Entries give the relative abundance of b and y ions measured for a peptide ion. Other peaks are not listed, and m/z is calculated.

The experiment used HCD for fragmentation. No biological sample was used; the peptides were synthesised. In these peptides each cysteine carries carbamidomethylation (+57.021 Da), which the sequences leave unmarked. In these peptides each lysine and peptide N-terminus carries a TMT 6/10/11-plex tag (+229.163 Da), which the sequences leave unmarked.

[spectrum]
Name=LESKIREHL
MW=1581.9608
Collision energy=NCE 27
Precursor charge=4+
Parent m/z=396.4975
132.10, 9 [y1] / 343.25, 2 [b1] / 371.23, 4 [y7^3]
395.93, 4 [b6^3] / 438.94, 15 [b7^3] / 458.80, 5 [b4^2]
472.30, 4 [b2] / 484.63, 100 [b8^3] / 620.86, 2 [y8^2]
657.91, 2 [b7^2]

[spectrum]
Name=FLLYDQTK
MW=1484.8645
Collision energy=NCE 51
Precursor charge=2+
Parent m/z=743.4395
376.28, 12 [y1] / 377.24, 100 [b1] / 477.32, 7 [y2]
490.32, 40 [b2] / 603.41, 9 [b3] / 605.38, 3 [y3]
720.41, 2 [y4] / 766.47, 1 [b4] / 881.50, 4 [b5]

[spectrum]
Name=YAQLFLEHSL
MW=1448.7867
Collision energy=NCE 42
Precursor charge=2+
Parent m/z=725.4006
110.07, 100 [imm(H)] / 132.10, 1 [y1] / 219.13, 3 [y2]
356.19, 10 [y3] / 393.23, 17 [b1] / 464.27, 22 [b2]
592.33, 69 [b3] / 705.41, 58 [b4] / 852.48, 36 [b5]
965.57, 11 [b6] / 1094.61, 7 [b7]

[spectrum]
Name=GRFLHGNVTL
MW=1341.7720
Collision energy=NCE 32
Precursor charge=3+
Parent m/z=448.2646
132.10, 16 [y1] / 233.15, 15 [y2] / 420.76, 9 [b5^2]
449.27, 16 [b6^2] / 506.29, 100 [b7^2] / 555.82, 15 [b8^2]
606.35, 3 [b9^2]

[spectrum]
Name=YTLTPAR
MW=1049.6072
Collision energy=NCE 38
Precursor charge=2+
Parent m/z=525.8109
175.12, 100 [y1] / 246.16, 2 [y2] / 343.21, 15 [y3]
393.23, 18 [b1] / 444.26, 5 [y4] / 494.28, 19 [b2]
557.34, 5 [y5] / 607.37, 19 [b3] / 658.39, 11 [y6]
708.41, 28 [b4] / 876.50, 7 [b6]

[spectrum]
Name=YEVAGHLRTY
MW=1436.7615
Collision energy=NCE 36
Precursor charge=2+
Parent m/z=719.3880
182.08, 5 [y1] / 283.13, 4 [y2] / 393.23, 25 [b1]
439.23, 10 [y3] / 443.73, 41 [b6^2] / 500.28, 6 [b7^2]
522.28, 53 [b2] / 523.27, 6 [y9^2] / 552.31, 9 [y4]
578.33, 23 [b8^2] / 621.34, 27 [b3] / 628.85, 15 [b9^2]
689.37, 7 [y5] / 692.38, 32 [b4] / 746.39, 16 [y6]
749.40, 100 [b5] / 817.43, 22 [y7] / 886.46, 25 [b6]
916.50, 37 [y8] / 999.55, 11 [b7] / 1045.54, 36 [y9]

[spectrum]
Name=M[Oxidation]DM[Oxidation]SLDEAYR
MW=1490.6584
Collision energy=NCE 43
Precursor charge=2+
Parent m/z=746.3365
175.12, 87 [y1] / 338.18, 10 [y2] / 377.21, 4 [b1]
409.22, 47 [y3] / 492.23, 5 [b2] / 538.26, 100 [y4]
653.29, 6 [y5] / 726.30, 3 [b4] / 766.37, 19 [y6]
853.41, 13 [y7] / 954.41, 1 [b6]

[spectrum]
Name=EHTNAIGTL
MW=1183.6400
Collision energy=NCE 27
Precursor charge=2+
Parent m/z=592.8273
132.10, 2 [y1] / 233.15, 9 [y2] / 290.17, 4 [y3]
356.18, 20 [b4^2] / 391.70, 100 [b5^2] / 403.26, 3 [y4]
448.25, 29 [b6^2] / 474.29, 1 [y5] / 476.76, 32 [b7^2]
496.27, 3 [b2] / 527.28, 16 [b8^2] / 597.32, 2 [b3]
711.36, 5 [b4] / 782.40, 14 [b5] / 895.48, 11 [b6]
952.50, 4 [b7]

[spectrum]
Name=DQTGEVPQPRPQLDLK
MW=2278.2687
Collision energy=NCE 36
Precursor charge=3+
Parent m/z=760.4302
345.20, 64 [b1] / 376.28, 34 [y1] / 471.79, 14 [y6^2]
473.26, 23 [b2] / 489.36, 100 [y2] / 549.85, 1 [y7^2]
574.30, 16 [b3] / 598.37, 16 [y8^2] / 604.39, 19 [y3]
631.32, 15 [b4] / 662.40, 2 [y9^2] / 669.35, 22 [b10^2]
710.93, 40 [y10^2] / 717.47, 14 [y4] / 781.91, 3 [b12^2]
824.98, 8 [y12^2] / 838.45, 4 [b13^2] / 845.53, 4 [y5]
853.49, 23 [y13^2] / 859.44, 85 [b6] / 895.97, 96 [b14^2]
904.02, 22 [y14^2] / 942.58, 64 [y6] / 952.51, 8 [b15^2]
956.49, 3 [b7] / 968.05, 32 [y15^2] / 1084.55, 24 [b8]
1195.74, 5 [y8] / 1323.79, 2 [y9] / 1337.70, 2 [b10]
1420.85, 15 [y10] / 1519.92, 2 [y11] / 1562.81, 2 [b12]
1705.98, 2 [y13] / 1790.92, 3 [b14]